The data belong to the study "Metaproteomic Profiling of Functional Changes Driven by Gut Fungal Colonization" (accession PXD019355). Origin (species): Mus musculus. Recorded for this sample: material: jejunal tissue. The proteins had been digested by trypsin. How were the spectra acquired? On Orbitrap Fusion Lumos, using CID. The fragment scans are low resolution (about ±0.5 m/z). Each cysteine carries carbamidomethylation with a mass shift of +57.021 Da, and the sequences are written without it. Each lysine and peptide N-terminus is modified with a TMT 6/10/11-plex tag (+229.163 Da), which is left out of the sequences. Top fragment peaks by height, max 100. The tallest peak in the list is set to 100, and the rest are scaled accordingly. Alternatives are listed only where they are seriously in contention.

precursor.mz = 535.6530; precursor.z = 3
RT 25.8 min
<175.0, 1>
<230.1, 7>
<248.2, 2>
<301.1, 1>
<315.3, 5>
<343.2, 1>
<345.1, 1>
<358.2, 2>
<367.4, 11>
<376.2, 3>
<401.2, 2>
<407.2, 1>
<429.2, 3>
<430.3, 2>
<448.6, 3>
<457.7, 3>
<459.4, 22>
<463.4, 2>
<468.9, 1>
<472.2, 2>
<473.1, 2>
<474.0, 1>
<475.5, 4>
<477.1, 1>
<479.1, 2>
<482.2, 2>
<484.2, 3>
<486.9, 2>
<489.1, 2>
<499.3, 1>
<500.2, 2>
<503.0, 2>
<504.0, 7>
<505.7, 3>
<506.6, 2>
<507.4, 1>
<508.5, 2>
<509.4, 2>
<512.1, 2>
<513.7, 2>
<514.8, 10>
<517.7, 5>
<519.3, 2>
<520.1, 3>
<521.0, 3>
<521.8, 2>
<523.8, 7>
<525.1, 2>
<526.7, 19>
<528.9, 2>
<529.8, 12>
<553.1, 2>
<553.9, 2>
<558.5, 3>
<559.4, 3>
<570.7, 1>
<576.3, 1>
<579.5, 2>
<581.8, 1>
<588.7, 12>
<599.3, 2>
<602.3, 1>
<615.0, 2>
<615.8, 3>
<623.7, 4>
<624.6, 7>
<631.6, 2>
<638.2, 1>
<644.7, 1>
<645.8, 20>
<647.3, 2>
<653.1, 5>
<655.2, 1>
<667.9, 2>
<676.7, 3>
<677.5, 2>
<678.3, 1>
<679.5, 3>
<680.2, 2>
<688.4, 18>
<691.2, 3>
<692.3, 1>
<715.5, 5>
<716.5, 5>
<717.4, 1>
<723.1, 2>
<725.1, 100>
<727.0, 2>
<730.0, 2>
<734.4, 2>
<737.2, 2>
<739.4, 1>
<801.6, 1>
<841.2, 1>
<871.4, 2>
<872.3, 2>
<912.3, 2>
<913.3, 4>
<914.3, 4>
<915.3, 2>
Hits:
1. AEEEPSKK 98%
Chemical formula: C62[13C]12H124N13[15N]3O22
Monoisotopic mass: 1603.9390 Da
Explained intensity: 23%
Bond coverage: 6 of 7
From protein: Glutamyl aminopeptidase (Enpep, P16406)
Residues: 4-11
Taxon: Mus musculus
Peptide ends: one end was not made by the enzyme
Explained peaks: {"367.4": "y2++", "376.2": "y1", "459.4": "y4++", "514.8": "y5-H2O++", "523.8": "y5++", "529.8": "p-H2O+++", "559.4": "b3", "588.7": "y6++", "653.1": "y7++", "688.4": "b4"}